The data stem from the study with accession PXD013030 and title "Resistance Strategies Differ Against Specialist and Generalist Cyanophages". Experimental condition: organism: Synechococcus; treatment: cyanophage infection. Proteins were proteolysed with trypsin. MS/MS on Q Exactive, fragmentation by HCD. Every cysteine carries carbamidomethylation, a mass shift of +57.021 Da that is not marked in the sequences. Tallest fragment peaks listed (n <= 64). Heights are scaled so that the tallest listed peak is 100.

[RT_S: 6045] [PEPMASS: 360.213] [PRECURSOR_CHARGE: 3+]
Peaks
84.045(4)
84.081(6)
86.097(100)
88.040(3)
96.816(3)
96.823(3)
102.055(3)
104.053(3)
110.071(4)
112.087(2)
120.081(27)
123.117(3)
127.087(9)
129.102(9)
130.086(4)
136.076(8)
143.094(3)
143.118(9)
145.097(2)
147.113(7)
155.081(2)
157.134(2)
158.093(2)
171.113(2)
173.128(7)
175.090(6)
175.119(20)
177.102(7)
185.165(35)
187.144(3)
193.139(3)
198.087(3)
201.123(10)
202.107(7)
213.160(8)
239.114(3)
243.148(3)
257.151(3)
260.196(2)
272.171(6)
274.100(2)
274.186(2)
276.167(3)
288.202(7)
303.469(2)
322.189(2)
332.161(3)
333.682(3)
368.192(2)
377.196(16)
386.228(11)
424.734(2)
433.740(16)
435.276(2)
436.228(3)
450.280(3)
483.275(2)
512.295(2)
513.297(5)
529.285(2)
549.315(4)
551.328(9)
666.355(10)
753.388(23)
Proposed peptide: LVLSDTFKR
Confidence in the match: 99%
Modifications: none | Elemental formula: C49H83N13O14 | Matched intensity: 64% | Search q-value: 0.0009 | Precursor neutral mass: 1077.617 Da
Peak annotations: 84.081 immonium K-NH3; 86.097 immonium L/I; 88.040 immonium D; 112.087 immonium R-NH3; 120.081 immonium F; 158.093 y1-NH3; 173.128 int. LS-CO; 175.119 y1; 185.165 a2; 201.123 int. LS; 213.160 b2; 276.167 y4^2; 333.682 y5^2; 368.192 y6-H2O^2; 377.196 y6^2; 424.734 y7-H2O^2; 433.740 y7^2; 450.280 y3; 483.275 y8^2; 551.328 y4; 666.355 y5; 753.388 y6